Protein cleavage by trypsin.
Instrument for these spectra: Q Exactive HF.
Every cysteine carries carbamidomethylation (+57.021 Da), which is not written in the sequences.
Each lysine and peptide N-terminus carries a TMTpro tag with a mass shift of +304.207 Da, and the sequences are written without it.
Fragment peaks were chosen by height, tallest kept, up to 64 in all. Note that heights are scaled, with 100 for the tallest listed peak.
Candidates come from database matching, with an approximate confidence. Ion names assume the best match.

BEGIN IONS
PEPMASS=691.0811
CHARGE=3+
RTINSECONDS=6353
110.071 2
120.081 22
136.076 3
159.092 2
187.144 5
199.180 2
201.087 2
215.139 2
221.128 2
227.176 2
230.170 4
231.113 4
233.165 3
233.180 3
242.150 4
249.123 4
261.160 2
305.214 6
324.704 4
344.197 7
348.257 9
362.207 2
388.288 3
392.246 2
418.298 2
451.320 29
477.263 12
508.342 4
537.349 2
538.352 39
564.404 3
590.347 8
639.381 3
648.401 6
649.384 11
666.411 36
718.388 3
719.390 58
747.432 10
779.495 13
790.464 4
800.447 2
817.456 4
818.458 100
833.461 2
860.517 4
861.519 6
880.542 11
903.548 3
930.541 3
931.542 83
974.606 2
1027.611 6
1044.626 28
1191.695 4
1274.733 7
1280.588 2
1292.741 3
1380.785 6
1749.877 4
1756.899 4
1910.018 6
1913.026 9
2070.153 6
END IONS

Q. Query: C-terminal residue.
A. Residue: lysine (K).

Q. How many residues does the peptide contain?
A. 13 residues long.

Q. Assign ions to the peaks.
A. y1 +K 451.320; y2 +S 538.352; y3 +Q 666.411; y4 +I 779.495; y5 +T 880.542; y6 +F 1027.611; b2 +GN[Deamidated] 477.263; b3 +L 590.347; b4 +E 719.390; b5 +V 818.458; b6 +L 931.542; b7 +L 1044.626; b8 +F 1191.695; b9 +T 1292.741; y3-H2O 648.401; y3-NH3 649.384; y3-H2O^2+ 324.704; b5-H2O 800.447; b9-H2O 1274.733; a5 790.464; a6 903.548; int(TI-CO) 187.144; int(LL-CO) 199.180; int(TI) 215.139; int(FT-CO) 221.128; int(LL) 227.176; int(FT-H2O) 231.113; int(LF-CO) 233.165; int(IQ) 242.150; int(FT) 249.123; int(LF) 261.160; int(LFT-H2O) 344.197; int(LFT) 362.207; F immonium 120.081; cleaved tag 305.214

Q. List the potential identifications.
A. GN[Deamidated]LEVLLFTIQSK
Confidence in the match: very high
Not ruled out: n/a